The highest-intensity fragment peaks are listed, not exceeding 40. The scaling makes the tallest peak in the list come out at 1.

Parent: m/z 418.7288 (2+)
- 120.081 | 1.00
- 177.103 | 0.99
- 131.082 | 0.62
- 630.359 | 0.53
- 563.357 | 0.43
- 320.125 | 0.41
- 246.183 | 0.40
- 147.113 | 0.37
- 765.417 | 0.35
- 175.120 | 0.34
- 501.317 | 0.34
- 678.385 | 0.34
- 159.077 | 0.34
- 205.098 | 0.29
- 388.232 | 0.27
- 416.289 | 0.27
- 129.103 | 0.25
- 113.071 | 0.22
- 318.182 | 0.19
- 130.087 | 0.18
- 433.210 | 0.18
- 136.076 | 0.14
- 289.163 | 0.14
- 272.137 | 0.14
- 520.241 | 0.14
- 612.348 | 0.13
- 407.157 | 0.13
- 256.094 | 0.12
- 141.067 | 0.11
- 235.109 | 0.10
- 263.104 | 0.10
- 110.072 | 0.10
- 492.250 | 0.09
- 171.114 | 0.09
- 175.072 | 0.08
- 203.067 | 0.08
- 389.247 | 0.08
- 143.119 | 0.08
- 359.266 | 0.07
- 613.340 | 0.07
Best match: ASDFGLVK (99%)
Molecular formula: C38H61N9O12
Calculated mass: 835.4440 Da
Error: -1.1 ppm
Explained intensity: 73%
Bond coverage: 7 of 7
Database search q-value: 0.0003
Observed mass: 835.443 Da
Matched peaks: immonium F (120.081) | y1-H2O (129.103) | y1-NH3 (130.087) | a2 (131.082) | b2-H2O (141.067) | int GL-CO (143.119) | y1 (147.113) | b2 (159.077) | int GL (171.114) | int SD-CO (175.072) | int FG-CO (177.103) | int SD (203.067) | int FG (205.098) | int DF-CO (235.109) | y2 (246.183) | b3-H2O (256.094) | int DF (263.104) | int FGL (318.182) | int DFG (320.125) | y3 (359.266) | int SDFG (407.157) | y4 (416.289) | int DFGL (433.210) | y5 (563.357) | y6 (678.385) | y7 (765.417)

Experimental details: Enzyme: trypsin. The spectra were recorded with HCD fragmentation.